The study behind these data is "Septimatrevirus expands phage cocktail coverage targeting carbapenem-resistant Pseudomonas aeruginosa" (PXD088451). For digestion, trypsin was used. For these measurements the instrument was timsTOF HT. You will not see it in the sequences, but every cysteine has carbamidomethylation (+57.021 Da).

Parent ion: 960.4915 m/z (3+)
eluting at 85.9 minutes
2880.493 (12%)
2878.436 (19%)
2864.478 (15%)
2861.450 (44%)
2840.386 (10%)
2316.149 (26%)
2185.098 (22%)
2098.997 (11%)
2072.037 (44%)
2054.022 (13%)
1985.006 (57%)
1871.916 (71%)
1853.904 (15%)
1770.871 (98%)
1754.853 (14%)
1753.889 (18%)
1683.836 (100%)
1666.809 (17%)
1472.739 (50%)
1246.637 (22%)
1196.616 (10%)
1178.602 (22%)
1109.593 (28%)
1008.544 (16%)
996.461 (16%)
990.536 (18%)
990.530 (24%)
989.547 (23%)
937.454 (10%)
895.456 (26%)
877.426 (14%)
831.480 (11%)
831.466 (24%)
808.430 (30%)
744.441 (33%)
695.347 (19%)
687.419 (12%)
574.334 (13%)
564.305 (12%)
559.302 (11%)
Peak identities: 1683.84 y16; 1770.87 y17; 1871.92 y18; 1985.01 y19; 1472.74 y14; 2072.04 y20; 744.44 y7; 808.43 b7; 1109.59 b10; 2316.15 y22; 895.46 b8; 990.53 b9-H2O; 831.47 y8; 989.55 y10; 2185.10 y21; 1246.64 y12; 1178.60 b11-H2O; 695.35 b6; 1666.81 y16-NH3; 1008.54 b9; 1853.90 y18-H2O; 877.43 y17-NH3++; 574.33 y5; 2054.02 y20-H2O; 564.31 b5; 687.42 y6; 559.30 y11++; 1196.62 b11
Possible peptides: {"IYTSVMLSLTSPNPEEQGTSGITNALR": "99%"}
Modified residues: none
Elemental formula: C123H203N33O44S
Precursor mass error: +5.0 ppm
Residues the ladder does not order: I1-V5, P12-N13, P14-E15, G18-T19, T23-R27